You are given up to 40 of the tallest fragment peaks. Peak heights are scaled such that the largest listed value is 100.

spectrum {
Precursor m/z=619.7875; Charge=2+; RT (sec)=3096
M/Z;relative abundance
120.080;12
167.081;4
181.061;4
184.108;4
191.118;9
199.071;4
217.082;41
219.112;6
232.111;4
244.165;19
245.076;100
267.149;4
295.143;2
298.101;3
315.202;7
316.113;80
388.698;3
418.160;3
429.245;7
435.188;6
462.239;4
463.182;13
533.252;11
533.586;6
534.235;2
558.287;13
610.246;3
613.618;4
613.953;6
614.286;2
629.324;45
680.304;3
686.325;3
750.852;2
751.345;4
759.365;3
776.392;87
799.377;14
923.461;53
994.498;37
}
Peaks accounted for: 120.080 -> F immonium | 191.118 -> internal AF-CO | 217.082 -> a2 | 219.112 -> internal AF | 244.165 -> y2 | 245.076 -> b2 | 267.149 -> internal FF-CO | 295.143 -> internal FF | 298.101 -> b3-H2O | 315.202 -> y3 | 316.113 -> b3 | 388.698 -> y7++ | 429.245 -> y4 | 435.188 -> a4 | 462.239 -> y8++ | 463.182 -> b4 | 558.287 -> y5 | 610.246 -> b5 | 629.324 -> y6 | 759.365 -> y7-NH3 | 776.392 -> y7 | 923.461 -> y8 | 994.498 -> y9
Putative peptide: DEAFFAENAPK
Match probability: 0.99
Modified residues: none; Molecular formula: C56H79N13O19; Precursor mass error: -0.9 ppm; Explained intensity: 87%; Bond coverage: 8 of 10; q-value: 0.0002; Protein: Large ribosomal subunit protein eL6 (rpl6, P79071); Location: 136-146; Organism: Schizosaccharomyces pombe; Precursor neutral mass: 1237.560 Da; Residues the ladder does not order: D1-E2, P10-K11

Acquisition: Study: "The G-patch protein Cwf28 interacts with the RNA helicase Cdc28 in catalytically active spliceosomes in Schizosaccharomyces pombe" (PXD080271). Biological source: Schizosaccharomyces pombe. The study asks which proteins associate with the essential fission yeast G-patch protein Cwf28, to place it within the spliceosome. Native Cwf28-containing complexes were isolated by tandem affinity purification from a TAP-tagged strain and identified by LC-MS/MS. Two biological replicates were each measured in technical duplicate, with no control pulldown. Recorded for this sample: strain: h- cwf28-TAP::KanMX4; genotype: Cwf28 C-terminally TAP-tagged; material: tandem affinity purification eluate from cells; treatment: bait: Cwf28-TAP; medium: YE + 5S, 32 °C; extract: tandem affinity purification, tryptic digest. Protein cleavage by trypsin. Which instrument and fragmentation? LTQ Orbitrap Elite and HCD.